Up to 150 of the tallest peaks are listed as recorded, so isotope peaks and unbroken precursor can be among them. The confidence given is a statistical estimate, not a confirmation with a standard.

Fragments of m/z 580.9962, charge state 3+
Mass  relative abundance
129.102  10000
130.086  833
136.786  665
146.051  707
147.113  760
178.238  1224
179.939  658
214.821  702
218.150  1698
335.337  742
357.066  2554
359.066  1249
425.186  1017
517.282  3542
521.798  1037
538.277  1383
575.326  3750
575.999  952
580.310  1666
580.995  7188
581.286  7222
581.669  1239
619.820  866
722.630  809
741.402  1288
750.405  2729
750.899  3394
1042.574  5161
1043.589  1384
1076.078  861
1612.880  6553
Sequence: KIEEAKPEEVKIEAK
Match confidence: highly likely, 90%
Other candidates: n/a
Matched intensity: 56% | Organism: Trichoplusia ni | Neutral mass: 1739.967 Da
Annotation:
y1-H2O 129.102
y1-NH3 130.086
y1 147.113
y2 218.150
y9^2 521.798
prec-NH3^3 575.326
prec^3 580.995
y13-H2O^2 741.402
y13^2 750.405
y9 1042.574
y14 1612.880

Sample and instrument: The study's record names Spodoptera frugiperda and Trichoplusia ni. Conditions of this sample: strain: High Five; material: cells; extract: tryptic peptides, high pH reversed-phase prefractionated; method: MaxQuant Andromeda peak list, HCD FTMS. The peptides come from proteins digested with trypsin. Note that fragments of known charge are reported as if singly charged.